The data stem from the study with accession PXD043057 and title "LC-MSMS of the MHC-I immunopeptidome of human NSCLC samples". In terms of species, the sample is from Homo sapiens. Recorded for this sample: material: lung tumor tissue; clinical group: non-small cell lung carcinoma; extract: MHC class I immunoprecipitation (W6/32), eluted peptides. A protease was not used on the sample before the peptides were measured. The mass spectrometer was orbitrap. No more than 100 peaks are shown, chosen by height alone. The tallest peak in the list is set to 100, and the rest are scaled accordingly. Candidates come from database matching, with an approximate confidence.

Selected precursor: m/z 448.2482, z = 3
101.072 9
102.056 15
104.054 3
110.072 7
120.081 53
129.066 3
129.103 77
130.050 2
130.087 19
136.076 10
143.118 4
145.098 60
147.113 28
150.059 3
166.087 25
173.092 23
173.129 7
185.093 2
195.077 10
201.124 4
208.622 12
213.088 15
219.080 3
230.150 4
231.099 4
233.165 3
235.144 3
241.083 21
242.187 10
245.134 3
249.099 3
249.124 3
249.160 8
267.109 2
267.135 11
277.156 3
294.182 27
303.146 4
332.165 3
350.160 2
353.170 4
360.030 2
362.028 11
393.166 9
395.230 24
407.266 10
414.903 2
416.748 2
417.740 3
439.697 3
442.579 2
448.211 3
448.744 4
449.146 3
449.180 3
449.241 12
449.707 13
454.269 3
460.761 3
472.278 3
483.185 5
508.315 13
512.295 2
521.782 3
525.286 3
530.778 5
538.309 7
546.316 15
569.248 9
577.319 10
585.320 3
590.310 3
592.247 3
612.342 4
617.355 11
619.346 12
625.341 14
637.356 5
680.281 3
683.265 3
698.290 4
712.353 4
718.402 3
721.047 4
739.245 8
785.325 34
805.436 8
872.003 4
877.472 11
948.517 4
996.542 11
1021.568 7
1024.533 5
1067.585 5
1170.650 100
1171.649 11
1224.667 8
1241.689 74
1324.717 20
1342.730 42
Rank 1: TAFRNKSMLFK
Assignment confidence: 0.99
Lower-ranked matches: none in contention
Molecular formula: C61H99N17O15S | Monoisotopic mass: 1341.7227 Da | Mass error: +0.0 ppm | Backbone bonds with an ion: 9 of 10 | Source protein: NADH dehydrogenase [ubiquinone] 1 beta subcomplex subunit 1 (NDUFB1, O75438) | Species: Homo sapiens | Measured neutral mass: 1341.723 Da
What each peak is: y9 = 1170.650, y1-H2O = 129.103, y10 = 1241.689, a2 = 145.098, Imm-F = 120.081, parent = 1342.730, y1 = 147.113, y2 = 294.182, b2 = 173.092, y1-NH3 = 130.087, internal-FRNK = 546.316, y5 = 625.341, y9 iso1 = 1171.649, y3 = 407.266, y9-NH3++ = 577.319, y10-NH3 = 1224.667, b7 = 805.436, y4 = 538.309, y10-H2O++ = 612.342, Imm-M = 104.054, b9++ = 525.286, y2-NH3 = 277.156, internal-SM = 219.080, internal-ML = 245.134, b5 = 590.310, internal-SML = 332.165, b6 = 718.402, parent-NH3+++ = 442.579, y8++ = 512.295